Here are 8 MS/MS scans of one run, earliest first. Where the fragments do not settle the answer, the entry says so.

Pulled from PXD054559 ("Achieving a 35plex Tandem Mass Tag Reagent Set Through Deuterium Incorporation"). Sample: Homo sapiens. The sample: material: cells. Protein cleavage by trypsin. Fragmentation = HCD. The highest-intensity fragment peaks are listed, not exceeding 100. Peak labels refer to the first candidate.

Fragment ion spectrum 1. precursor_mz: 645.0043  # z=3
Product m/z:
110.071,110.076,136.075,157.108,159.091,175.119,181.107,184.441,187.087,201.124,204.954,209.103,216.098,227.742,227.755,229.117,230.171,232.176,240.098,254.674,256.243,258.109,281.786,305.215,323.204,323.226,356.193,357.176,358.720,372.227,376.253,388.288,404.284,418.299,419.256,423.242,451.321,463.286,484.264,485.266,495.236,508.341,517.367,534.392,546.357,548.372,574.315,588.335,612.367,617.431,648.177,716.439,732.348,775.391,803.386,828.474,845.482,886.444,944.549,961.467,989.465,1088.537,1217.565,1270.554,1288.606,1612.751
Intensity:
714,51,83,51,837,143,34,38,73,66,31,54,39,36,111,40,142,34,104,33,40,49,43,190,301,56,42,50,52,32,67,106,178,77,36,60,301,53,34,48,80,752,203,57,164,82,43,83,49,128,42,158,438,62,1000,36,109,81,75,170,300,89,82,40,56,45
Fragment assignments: {"110.071": "imm(H)", "159.091": "imm(W)", "181.107": "int(AH-CO)", "201.124": "int(VE-CO)", "209.103": "int(AH)", "229.117": "int(VE)", "254.674": "y2²⁺", "305.215": "whole tag", "323.204": "y3²⁺", "358.720": "y4²⁺", "376.253": "b1", "423.242": "y5²⁺", "451.321": "y1", "463.286": "b2", "508.341": "y2", "716.439": "y4", "732.348": "b5", "775.391": "a6", "803.386": "b6", "845.482": "y5", "944.549": "y6", "961.467": "a7", "989.465": "b7", "1088.537": "b8", "1217.565": "b9", "1288.606": "b10"}
Candidates:
#1 (+304.21)-ASN(-17.03)GDAWVEAHGK(+304.21), 70%
#2 something else, 30%

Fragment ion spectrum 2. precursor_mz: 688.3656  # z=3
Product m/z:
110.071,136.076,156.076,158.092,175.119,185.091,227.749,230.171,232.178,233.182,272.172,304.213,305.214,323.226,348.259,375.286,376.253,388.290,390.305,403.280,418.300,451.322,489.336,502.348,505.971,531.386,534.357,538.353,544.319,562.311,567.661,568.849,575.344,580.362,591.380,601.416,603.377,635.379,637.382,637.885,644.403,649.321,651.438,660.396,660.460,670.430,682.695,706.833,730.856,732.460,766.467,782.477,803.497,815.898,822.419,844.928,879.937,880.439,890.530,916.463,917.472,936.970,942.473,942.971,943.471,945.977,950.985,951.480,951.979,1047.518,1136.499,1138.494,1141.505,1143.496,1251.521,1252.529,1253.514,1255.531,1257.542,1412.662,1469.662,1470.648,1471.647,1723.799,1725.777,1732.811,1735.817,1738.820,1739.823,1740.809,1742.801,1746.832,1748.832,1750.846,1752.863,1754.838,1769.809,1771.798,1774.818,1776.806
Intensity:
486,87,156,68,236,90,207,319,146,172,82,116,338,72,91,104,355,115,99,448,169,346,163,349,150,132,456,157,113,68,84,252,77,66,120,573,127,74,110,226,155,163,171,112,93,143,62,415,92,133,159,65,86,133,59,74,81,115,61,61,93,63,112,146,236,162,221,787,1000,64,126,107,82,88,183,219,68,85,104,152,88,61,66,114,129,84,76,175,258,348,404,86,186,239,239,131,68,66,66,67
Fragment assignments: {"305.214": "whole tag", "348.259": "a1", "376.253": "b1", "451.322": "y1", "489.336": "b2", "538.353": "y2", "603.377": "b3", "651.438": "y3", "660.396": "b4", "682.695": "precursor-NH3³⁺", "730.856": "y12²⁺", "766.467": "y4", "942.473": "y6-H2O", "943.471": "y6-NH3", "1047.518": "y7", "1412.662": "b12"}
Candidates:
#1 (+304.21)-AINGPTSASGDDISK(+304.21) with a sodium ion in place of a proton (+21.982 Da) (unlocalised), 40%
#2 something else, 60%

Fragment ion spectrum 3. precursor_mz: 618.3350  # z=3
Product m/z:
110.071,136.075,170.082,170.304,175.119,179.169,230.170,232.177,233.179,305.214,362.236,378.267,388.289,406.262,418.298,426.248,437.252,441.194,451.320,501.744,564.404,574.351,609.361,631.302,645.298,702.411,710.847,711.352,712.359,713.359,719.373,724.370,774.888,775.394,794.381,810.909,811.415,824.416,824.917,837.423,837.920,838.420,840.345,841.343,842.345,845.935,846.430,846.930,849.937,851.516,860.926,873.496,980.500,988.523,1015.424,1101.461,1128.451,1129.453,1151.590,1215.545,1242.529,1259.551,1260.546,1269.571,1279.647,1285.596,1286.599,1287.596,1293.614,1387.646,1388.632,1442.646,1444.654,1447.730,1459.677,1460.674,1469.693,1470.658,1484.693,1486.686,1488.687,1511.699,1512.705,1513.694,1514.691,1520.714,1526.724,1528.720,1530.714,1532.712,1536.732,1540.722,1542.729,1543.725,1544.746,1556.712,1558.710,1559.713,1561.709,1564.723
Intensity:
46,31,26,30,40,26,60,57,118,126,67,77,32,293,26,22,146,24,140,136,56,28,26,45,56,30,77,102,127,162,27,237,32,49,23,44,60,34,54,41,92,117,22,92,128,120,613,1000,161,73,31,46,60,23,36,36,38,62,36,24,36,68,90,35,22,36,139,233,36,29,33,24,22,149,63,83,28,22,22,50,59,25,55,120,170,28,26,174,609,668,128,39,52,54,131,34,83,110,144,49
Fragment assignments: {"136.075": "imm(Y)", "305.214": "whole tag", "378.267": "a1", "406.262": "b1", "437.252": "y5²⁺", "451.320": "y1", "564.404": "y2", "574.351": "b3", "702.411": "b4", "724.370": "y10²⁺", "873.496": "y5", "980.500": "b6", "988.523": "y6", "1151.590": "y7", "1279.647": "y8", "1447.730": "y10"}
Candidates:
#1 (+304.21)-TPAQYDASELK(+304.21), carrying a sodium ion in place of a proton (+21.982 Da) at an undetermined site, 40%
#2 something else, 60%

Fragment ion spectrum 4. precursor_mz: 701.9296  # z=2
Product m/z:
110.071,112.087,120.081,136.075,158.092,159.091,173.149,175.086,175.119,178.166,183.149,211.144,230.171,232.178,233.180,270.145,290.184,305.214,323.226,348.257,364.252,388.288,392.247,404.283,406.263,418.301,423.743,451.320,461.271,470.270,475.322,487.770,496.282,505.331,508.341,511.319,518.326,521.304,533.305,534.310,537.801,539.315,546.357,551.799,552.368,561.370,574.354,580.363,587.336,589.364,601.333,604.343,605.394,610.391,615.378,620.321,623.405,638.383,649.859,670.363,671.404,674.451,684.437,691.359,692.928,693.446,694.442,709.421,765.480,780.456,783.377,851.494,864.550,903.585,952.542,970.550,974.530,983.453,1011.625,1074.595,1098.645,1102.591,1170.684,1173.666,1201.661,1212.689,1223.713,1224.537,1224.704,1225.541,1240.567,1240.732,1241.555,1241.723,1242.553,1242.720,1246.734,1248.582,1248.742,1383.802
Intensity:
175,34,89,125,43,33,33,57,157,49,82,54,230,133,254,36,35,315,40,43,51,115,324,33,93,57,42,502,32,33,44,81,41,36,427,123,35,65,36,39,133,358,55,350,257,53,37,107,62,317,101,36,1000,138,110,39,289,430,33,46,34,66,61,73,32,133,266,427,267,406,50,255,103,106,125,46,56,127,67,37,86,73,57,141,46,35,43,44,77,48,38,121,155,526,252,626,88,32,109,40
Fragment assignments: {"120.081": "imm(F)", "305.214": "whole tag", "364.252": "a1", "392.247": "b1", "451.320": "y1", "511.319": "a2", "521.304": "b2-H2O", "539.315": "b2", "552.368": "y2", "605.394": "y3-H2O", "610.391": "a3", "623.405": "y3", "638.383": "b3", "692.928": "precursor-H2O²⁺", "694.442": "y4", "709.421": "b4", "765.480": "y5", "780.456": "b5", "851.494": "b6", "864.550": "y6", "952.542": "b7", "1011.625": "y7"}
Candidates:
#1 (+304.21)-SFVAAATK(+304.21), 99%
Bonds covered: 7 of 7 | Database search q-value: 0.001 | Protein: Plectin (PLEC, Q15149)

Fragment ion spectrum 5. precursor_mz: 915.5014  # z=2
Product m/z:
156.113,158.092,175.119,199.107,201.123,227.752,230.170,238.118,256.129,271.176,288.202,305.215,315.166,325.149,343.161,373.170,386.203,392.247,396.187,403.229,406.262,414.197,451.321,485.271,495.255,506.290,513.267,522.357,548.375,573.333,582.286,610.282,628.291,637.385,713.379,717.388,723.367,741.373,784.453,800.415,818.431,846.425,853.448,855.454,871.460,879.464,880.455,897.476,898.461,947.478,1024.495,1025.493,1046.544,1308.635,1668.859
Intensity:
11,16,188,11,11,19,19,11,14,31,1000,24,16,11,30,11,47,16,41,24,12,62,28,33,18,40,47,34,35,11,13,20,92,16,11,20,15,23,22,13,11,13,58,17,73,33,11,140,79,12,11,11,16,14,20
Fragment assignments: {"305.215": "whole tag", "392.247": "b1", "451.321": "y1", "506.290": "b2", "522.357": "y2", "637.385": "y3", "784.453": "y4", "818.431": "a5", "846.425": "b5", "947.478": "b6", "1046.544": "b7", "1308.635": "b9"}
Candidates:
#1 (+304.21)-SNPENTVFDAK(+304.21), 90%
Bonds covered: 8 of 10 | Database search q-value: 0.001 | Protein: Endoplasmic reticulum chaperone BiP (HSPA5, P11021)

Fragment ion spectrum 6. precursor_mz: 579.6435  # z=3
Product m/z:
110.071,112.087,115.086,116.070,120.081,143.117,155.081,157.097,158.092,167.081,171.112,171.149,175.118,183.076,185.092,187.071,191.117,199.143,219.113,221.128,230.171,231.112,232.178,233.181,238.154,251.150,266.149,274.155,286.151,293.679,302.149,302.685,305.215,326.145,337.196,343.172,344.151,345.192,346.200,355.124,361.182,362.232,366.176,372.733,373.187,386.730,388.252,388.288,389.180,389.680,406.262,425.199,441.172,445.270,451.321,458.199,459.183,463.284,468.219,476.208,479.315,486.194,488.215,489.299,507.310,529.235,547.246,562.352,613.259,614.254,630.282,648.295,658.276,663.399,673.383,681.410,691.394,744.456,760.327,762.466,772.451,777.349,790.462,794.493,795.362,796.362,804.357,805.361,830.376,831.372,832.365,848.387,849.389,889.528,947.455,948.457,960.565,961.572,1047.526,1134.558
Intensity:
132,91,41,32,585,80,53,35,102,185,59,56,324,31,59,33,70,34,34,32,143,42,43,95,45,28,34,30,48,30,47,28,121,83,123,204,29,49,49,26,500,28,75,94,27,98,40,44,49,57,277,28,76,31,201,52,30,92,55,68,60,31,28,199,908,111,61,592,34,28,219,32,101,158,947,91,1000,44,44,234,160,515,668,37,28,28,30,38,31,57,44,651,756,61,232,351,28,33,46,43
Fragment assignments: nothing assigned
Candidates: unknown

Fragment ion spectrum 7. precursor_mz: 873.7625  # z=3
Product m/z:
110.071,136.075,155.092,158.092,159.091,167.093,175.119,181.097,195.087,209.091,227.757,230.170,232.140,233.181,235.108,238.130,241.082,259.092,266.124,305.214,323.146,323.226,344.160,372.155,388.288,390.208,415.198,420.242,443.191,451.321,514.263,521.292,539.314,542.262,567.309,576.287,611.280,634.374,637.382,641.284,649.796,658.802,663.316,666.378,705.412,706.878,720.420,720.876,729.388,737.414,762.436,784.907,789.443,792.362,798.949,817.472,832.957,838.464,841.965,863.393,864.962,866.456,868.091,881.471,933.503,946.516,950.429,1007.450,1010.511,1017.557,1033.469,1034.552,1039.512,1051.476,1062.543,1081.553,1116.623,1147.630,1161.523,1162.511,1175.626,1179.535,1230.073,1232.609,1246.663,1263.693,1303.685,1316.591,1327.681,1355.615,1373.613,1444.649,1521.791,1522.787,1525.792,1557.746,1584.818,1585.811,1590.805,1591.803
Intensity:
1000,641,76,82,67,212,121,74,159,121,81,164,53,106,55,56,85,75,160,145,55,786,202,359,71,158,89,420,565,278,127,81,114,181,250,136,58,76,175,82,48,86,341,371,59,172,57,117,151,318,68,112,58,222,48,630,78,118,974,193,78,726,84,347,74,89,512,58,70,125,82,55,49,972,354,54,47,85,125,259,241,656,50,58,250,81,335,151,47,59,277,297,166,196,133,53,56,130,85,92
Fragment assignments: {"110.071": "imm(H)", "136.075": "imm(Y)", "158.092": "y1-NH3", "159.091": "imm(W)", "167.093": "int(GH-CO)", "175.119": "y1", "195.087": "int(GH)", "232.140": "y2", "235.108": "int(YA)", "238.130": "int(HQ-CO)", "266.124": "int(HQ)", "305.214": "whole tag", "323.146": "int(GHQ)", "390.208": "y4", "576.287": "y5", "649.796": "y12-H2O²⁺", "658.802": "y12²⁺", "663.316": "y6", "720.876": "b11²⁺", "729.388": "b4-H2O", "784.907": "b12²⁺", "792.362": "y7", "863.393": "y8", "868.091": "precursor-NH3³⁺", "933.503": "b6", "950.429": "y9", "1033.469": "y10-H2O", "1034.552": "a7", "1051.476": "y10", "1062.543": "b7", "1147.630": "a8", "1161.523": "y11-H2O", "1162.511": "y11-NH3", "1175.626": "b8", "1179.535": "y11", "1246.663": "b9", "1303.685": "b10", "1316.591": "y12", "1355.615": "y13-H2O", "1373.613": "y13", "1444.649": "y14", "1557.746": "y15"}
Candidates:
#1 (+304.21)-Q(-17.03)PYAVSELAGHQTSAESWGTGR, 70%
#2 something else, 30%

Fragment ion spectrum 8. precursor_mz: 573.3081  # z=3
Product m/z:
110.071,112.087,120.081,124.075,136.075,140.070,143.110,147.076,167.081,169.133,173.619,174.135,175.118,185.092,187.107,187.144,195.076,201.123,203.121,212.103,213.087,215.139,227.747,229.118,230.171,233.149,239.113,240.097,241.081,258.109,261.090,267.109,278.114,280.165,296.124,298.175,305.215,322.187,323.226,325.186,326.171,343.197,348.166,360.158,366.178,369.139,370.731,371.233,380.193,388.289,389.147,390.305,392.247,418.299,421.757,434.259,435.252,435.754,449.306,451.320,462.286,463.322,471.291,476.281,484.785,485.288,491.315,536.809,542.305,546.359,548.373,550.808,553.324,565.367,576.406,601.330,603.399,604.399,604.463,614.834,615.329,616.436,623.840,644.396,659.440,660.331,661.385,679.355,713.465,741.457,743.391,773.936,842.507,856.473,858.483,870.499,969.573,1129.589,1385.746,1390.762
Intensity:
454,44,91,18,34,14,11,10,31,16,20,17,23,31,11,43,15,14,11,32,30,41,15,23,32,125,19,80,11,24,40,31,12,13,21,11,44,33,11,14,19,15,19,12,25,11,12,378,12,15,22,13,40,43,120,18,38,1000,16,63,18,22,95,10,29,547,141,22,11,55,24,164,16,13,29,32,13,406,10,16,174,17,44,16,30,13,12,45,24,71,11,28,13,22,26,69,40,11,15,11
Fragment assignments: {"110.071": "imm(H)", "201.123": "int(EV-CO)", "215.139": "y2-H2O", "229.118": "int(EV)", "233.149": "y2", "239.113": "int(HE-CO)", "240.097": "int(EQ-H2O)", "258.109": "int(EQ)", "261.090": "int(ME)", "267.109": "int(HE)", "305.215": "whole tag", "343.197": "y3-H2O", "348.166": "int(HEV-H2O)", "360.158": "int(EVM)", "366.178": "int(HEV)", "371.233": "b4²⁺", "380.193": "int(LHE)", "389.147": "int(MEQ)", "392.247": "b1", "435.754": "b5²⁺", "463.322": "a2", "476.281": "b6-H2O²⁺", "485.288": "b6²⁺", "491.315": "b2", "550.808": "b7²⁺", "576.406": "a3", "604.399": "b3", "615.329": "b8²⁺", "679.355": "b9²⁺", "713.465": "a4", "741.457": "b4", "743.391": "b10²⁺", "842.507": "a5", "870.499": "b5", "969.573": "b6"}
Candidates:
#1 (+304.21)-SVLHEVMEQQTL, 99%
Bonds covered: 10 of 11 | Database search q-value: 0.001 | Protein: DNA replication licensing factor MCM4 (MCM4, P33991)